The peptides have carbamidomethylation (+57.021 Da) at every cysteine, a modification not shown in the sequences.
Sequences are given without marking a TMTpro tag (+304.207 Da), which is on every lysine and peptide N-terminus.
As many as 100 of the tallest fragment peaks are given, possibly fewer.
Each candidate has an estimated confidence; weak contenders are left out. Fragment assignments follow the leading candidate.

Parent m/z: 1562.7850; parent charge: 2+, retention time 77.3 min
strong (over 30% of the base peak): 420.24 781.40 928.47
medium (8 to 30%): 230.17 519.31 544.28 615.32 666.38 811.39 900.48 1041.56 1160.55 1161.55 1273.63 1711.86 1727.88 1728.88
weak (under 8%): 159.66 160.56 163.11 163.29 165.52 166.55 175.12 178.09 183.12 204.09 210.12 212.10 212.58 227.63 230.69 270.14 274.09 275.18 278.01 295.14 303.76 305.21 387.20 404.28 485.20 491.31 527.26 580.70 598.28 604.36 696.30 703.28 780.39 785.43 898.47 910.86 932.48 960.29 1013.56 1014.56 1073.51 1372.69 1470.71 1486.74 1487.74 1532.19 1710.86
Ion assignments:
mz,ion
175.12,y_1
305.21,whole tag
420.24,b_1
485.20,internal PGSDQ
491.31,a_2
519.31,b_2
527.26,y_5-NH3
544.28,y_5
598.28,internal PGSDQL
615.32,y_6
666.38,b_3
781.40,b_4
785.43,y_8
900.48,a_5
928.47,b_5
1013.56,a_6
1014.56,a_6 M+1
1041.56,b_6
1073.51,y_10
1160.55,y_11
1161.55,y_11 M+1
1273.63,y_12
1372.69,y_13
1486.74,y_14
1487.74,y_14 M+1
1710.86,y_16-NH3
1711.86,y_16-NH3 M+1
1727.88,y_16
1728.88,y_16 M+1
Proposed sequence: DVFDFIPGSDQLNVISCQGLAPSQGR
Confidence: 0.99
Molecular formula: C130[13C]7H215N35[15N]2O44S | Calculated monoisotopic mass: 3123.5620 Da | Share of listed intensity explained: 78% | Cleavages seen: 16 of 25 | Taxon: Homo sapiens | Observed mass: 3123.555 Da | Order not shown by the fragments: P7-D10, Q11-L12, C17-Q18, G19-L20, P22-G25

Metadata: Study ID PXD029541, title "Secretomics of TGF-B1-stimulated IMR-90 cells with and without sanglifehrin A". Species: Homo sapiens. The sample: strain: IMR-90; material: lung fibroblast culture supernatant (secretome); method: TMT multiplexed, Orbitrap Fusion Lumos; extract: tryptic peptides. enzyme=trypsin.